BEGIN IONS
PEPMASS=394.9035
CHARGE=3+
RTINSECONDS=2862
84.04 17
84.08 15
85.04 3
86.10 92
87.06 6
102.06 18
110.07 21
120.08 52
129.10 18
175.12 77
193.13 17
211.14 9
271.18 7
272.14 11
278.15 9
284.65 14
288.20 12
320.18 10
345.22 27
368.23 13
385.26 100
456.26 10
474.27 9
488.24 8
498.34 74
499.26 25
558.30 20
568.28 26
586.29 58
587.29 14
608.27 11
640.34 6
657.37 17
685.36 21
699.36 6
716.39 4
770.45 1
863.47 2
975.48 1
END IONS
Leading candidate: RDLNSVLPLR
Certainty: very high, 99%
Other possibilities: none found
Elemental formula: C51H91N17O15 | Intensity explained: 69% | Protein: Poly(A) RNA polymerase GLD2 (Tent2, Q91YI6) | Protein positions: 469-478 | Species: Mus musculus | Measured neutral mass: 1181.689 Da
Interpreted peaks: y1 175.12; y2 288.20; y3 385.26; y3++ 193.13; y4 498.34; b2 272.14; b4 499.26; b5 586.29; b6 685.36; y2-NH3 271.18; y3-NH3 368.23; b5-H2O 568.28; b5-H2O++ 284.65; a5 558.30; a6 657.37; internal LP 211.14; L/I immonium 86.10; N immonium 87.06

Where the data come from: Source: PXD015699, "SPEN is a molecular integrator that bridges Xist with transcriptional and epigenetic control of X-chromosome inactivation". Organism(s): Mus musculus. Conditions of this sample: material: nuclear extract; extract: GFP-trap immunoprecipitate. The digesting enzyme was trypsin. Acquisition details: instrument Q Exactive HF-X, fragmentation HCD.